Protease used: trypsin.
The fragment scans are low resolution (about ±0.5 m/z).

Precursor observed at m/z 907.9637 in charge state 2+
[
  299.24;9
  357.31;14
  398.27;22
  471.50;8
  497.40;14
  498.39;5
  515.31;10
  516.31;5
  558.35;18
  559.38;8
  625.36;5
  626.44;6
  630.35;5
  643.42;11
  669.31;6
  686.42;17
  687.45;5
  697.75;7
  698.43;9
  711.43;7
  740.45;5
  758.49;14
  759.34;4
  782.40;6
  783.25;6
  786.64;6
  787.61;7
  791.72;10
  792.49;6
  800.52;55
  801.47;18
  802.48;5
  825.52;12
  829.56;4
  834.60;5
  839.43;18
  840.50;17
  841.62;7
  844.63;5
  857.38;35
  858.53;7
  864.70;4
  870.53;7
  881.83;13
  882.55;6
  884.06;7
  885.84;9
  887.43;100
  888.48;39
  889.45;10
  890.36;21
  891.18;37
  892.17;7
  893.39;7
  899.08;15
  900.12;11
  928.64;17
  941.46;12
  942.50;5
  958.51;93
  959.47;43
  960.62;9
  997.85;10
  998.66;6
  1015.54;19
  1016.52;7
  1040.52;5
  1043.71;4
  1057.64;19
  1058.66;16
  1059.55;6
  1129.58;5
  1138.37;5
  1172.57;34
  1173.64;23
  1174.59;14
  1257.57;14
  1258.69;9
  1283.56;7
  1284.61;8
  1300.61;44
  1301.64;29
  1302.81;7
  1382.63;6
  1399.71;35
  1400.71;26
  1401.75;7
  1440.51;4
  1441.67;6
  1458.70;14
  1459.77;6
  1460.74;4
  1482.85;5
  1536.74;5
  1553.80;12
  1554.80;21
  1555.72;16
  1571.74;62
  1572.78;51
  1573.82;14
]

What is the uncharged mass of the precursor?
(m/z − 1.00728) × 2 = 1813.913 Da.

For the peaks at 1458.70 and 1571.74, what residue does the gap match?
A difference of 113.04 is observed; it matches leucine or isoleucine (L/I), residue mass 113.08.

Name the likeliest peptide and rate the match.
SQTVVQDVASNQSNLPK
Posterior probability: 0.99
Competing matches: none close

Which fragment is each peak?
- b3-H2O, 299.24
- y3, 357.31
- b4-H2O, 398.27
- b5-H2O, 497.40
- b5, 515.31
- b5 iso1, 516.31
- y5, 558.35
- y5 iso1, 559.38
- b6-H2O, 625.36
- b6-NH3, 626.44
- b6, 643.42
- y6-NH3, 669.31
- y6, 686.42
- y6 iso1, 687.45
- b7-H2O, 740.45
- b7, 758.49
- b7 iso1, 759.34
- y7-H2O, 782.40
- y7 or y15²⁺, 800.52
- b8-H2O, 839.43
- b8, 857.38
- b8 iso1, 858.53
- y8-NH3, 870.53
- y8, 887.43
- y8 iso1, 888.48
- precursor-H2O²⁺, 899.08
- y9-NH3, 941.46
- y9-NH3 iso1, 942.50
- y9, 958.51
- y9 iso1, 959.47
- b10, 1015.54
- b10 iso1, 1016.52
- y10-NH3, 1040.52
- y10, 1057.64
- y10 iso1, 1058.66
- b11, 1129.58
- y11, 1172.57
- y11 iso1, 1173.64
- b12, 1257.57
- b12 iso1, 1258.69
- y12-NH3, 1283.56
- y12, 1300.61
- y12 iso1, 1301.64
- y13-NH3, 1382.63
- y13, 1399.71
- y13 iso1, 1400.71
- b14-NH3, 1441.67
- b14, 1458.70
- b14 iso1, 1459.77
- b15-H2O, 1553.80
- b15-NH3, 1554.80
- b15-NH3 iso1, 1555.72
- b15, 1571.74
- b15 iso1, 1572.78

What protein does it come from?
Chaperone activity of bc1 complex-like, mitochondrial (CGI_10013295, K1Q3G8), residues 69 to 85 (other genes whose proteins hold it: 2).

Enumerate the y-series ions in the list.
y3, y5, y6, y8, y9, y10, y11, y12 and y13.

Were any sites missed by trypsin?
Missed sites: 0.

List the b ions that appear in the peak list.
b5, b6, b7, b8, b10, b11, b12, b14 and b15.